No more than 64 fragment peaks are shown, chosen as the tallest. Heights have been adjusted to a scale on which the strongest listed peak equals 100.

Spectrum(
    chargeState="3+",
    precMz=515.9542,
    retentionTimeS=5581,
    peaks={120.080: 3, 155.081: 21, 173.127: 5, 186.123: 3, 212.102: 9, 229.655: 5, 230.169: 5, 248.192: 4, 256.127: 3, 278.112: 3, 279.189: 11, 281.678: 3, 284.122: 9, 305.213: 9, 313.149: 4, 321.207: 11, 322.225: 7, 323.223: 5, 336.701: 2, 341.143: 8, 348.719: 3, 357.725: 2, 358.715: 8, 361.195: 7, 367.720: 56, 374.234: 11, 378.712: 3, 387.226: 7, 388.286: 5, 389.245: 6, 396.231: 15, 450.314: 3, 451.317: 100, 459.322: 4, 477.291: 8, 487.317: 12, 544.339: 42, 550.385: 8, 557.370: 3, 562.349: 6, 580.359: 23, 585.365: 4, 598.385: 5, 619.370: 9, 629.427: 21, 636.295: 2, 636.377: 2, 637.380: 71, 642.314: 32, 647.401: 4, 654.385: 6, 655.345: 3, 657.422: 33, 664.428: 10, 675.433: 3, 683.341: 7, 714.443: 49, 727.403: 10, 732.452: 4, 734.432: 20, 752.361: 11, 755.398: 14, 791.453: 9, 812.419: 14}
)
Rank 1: (tmtpro)-S(ph)LGLGPGEK(tmtpro), probability 98%
Mods: a TMTpro tag on the N-terminus, phosphorylation on S1 and a TMTpro tag on K9
Explained intensity: 73%
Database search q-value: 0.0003
Observed mass: 1544.841 Da
Order taken from the database: S1-G3
What each peak is:
451.317 → y1
580.359 → y2
637.380 → y3
734.432 → y4
367.720 → y4++
791.453 → y5
396.231 → y5++
642.314 → b3
755.398 → b4
812.419 → b5
562.349 → y2-H2O
281.678 → y2-H2O++
619.370 → y3-H2O
358.715 → y4-H2O++
387.226 → y5-H2O++
487.317 → b2-H3PO4
544.339 → b3-H3PO4
657.422 → b4-H3PO4
714.443 → b5-H3PO4
727.403 → a4
155.081 → GP internal
212.102 → GPG internal
284.122 → PGE internal
341.143 → GPGE internal
305.213 → cleaved tag

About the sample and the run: Recorded for this sample: fraction: 1. Proteins were cut into peptides with trypsin. Fragmentation was carried out by HCD.